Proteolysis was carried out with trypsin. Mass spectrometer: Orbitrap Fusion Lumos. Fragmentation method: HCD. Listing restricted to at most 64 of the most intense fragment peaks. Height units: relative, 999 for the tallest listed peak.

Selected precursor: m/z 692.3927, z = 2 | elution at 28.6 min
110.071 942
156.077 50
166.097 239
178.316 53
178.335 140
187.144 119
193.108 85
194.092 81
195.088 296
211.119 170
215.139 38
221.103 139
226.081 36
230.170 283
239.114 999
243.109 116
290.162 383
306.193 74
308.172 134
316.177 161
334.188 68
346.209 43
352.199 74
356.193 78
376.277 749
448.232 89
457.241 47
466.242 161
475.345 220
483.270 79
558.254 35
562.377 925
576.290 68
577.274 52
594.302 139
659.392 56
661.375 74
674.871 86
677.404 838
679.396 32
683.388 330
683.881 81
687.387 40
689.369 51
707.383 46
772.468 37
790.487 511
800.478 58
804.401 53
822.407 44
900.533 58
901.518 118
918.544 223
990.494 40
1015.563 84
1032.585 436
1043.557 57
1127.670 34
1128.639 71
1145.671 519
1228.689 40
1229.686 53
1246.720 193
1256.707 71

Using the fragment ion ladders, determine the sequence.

Given a precursor m/z of 692.3927 and a charge of 2+, the neutral mass equals 1382.771 Da.

y ladder, starting at 19.018 for water plus a proton, read from the C-terminus:
y1 376.277: +357.259 = K(+229.16)
y2 475.345: +99.068 = V
y3 562.377: +87.032 = S
y4 677.404: +115.027 = D
y5 790.487: +113.083 = L/I
y6 918.544: +128.057 = Q
y7 1032.585: +114.041 = N
y8 1145.671: +113.086 = L/I
y9 1246.720: +101.049 = T
From the final y ion to the whole peptide (MH+): 137.06 = H

b ions in order from the N-terminus, measured from a proton (1.007):
b2 239.114: +238.107 = possibly H + T
b3 352.199: +113.085 = L/I
b4 466.242: +114.043 = N
b5 594.302: +128.060 = Q
b6 707.383: +113.081 = L/I
b7 822.407: +115.024 = D
MH+ less water exceeds the last b ion by 543.36, corresponding to an unread stretch

So the match is HTLNQIDSVK[TMT6plex], and its mass works out to 1382.772 Da. Caveat: nothing in these steps tells L from I.

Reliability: 99%
Fragment matches:
immonium H	110.071
internal TL-CO	187.144
a2	211.119
internal TL	215.139
b2-H2O	221.103
cleaved tag	230.170
b2	239.114
internal NQ	243.109
b3-H2O	334.188
b3	352.199
internal LNQ	356.193
y1	376.277
b4-H2O	448.232
internal TLNQ	457.241
b4	466.242
y2	475.345
y3	562.377
b5-H2O	576.290
b5-NH3	577.274
b5	594.302
y4-H2O	659.392
y4	677.404
p-H2O^2	683.388
p-NH3^2	683.881
b6-H2O	689.369
b6	707.383
y5-H2O	772.468
y5	790.487
b7-H2O	804.401
b7	822.407
y6-H2O	900.533
y6-NH3	901.518
y6	918.544
b9-H2O	990.494
y7-NH3	1015.563
y7	1032.585
y8-H2O	1127.670
y8-NH3	1128.639
y8	1145.671
y9-NH3	1229.686
y9	1246.720